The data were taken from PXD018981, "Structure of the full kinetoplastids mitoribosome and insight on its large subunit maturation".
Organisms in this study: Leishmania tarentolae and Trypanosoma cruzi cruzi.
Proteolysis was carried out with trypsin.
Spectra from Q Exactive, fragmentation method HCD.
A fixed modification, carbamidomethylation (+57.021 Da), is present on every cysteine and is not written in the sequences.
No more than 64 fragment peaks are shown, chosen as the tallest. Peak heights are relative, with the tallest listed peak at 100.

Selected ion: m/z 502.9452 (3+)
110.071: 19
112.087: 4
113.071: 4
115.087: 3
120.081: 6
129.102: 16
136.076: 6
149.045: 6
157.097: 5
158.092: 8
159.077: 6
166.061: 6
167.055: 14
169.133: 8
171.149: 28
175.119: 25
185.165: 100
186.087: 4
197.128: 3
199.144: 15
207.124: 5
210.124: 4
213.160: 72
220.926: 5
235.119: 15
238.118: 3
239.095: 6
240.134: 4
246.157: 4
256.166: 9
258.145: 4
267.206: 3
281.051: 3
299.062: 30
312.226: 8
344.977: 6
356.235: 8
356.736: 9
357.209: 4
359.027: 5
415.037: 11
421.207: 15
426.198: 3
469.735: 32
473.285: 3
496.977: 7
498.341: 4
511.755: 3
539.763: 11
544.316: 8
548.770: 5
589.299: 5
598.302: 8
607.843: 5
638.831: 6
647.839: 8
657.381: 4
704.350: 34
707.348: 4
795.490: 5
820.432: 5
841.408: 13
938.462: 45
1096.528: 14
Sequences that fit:
1. VLVVGTPHCANIAR 0.99
Precursor neutral mass: 1505.814 Da; Order not shown by the fragments: V1-L2, G5-T6, N11-I12
Fragment assignments:
110.071: 19 <imm H>
112.087: 4 <imm R-NH3>
113.071: 4 <unknown>
115.087: 3 <unknown>
120.081: 6 <unknown>
129.102: 16 <int VG-CO>
136.076: 6 <unknown>
149.045: 6 <unknown>
157.097: 5 <int VG>
158.092: 8 <y1-NH3>
159.077: 6 <int GT>
166.061: 6 <unknown>
167.055: 14 <unknown>
169.133: 8 <unknown>
171.149: 28 <int VV-CO>
175.119: 25 <y1>
185.165: 100 <a2>
186.087: 4 <int AN>
197.128: 3 <unknown>
199.144: 15 <int VV>
207.124: 5 <int PH-CO>
210.124: 4 <unknown>
213.160: 72 <b2>
220.926: 5 <unknown>
235.119: 15 <int PH>
238.118: 3 <unknown>
239.095: 6 <unknown>
240.134: 4 <int VGT-H2O>
246.157: 4 <y2>
256.166: 9 <int VVG>
258.145: 4 <int VGT>
267.206: 3 <unknown>
281.051: 3 <unknown>
299.062: 30 <unknown>
312.226: 8 <b3>
344.977: 6 <unknown>
356.235: 8 <unknown>
356.736: 9 <unknown>
357.209: 4 <unknown>
359.027: 5 <unknown>
415.037: 11 <unknown>
421.207: 15 <y7++>
426.198: 3 <unknown>
469.735: 32 <y8++>
473.285: 3 <y4>
496.977: 7 <unknown>
498.341: 4 <unknown>
511.755: 3 <unknown>
539.763: 11 <y10-H2O++>
544.316: 8 <y5>
548.770: 5 <y10++>
589.299: 5 <y11-H2O++>
598.302: 8 <y11++>
607.843: 5 <unknown>
638.831: 6 <y12-H2O++>
647.839: 8 <y12++>
657.381: 4 <unknown>
704.350: 34 <y6>
707.348: 4 <unknown>
795.490: 5 <unknown>
820.432: 5 <unknown>
841.408: 13 <y7>
938.462: 45 <y8>
1096.528: 14 <y10>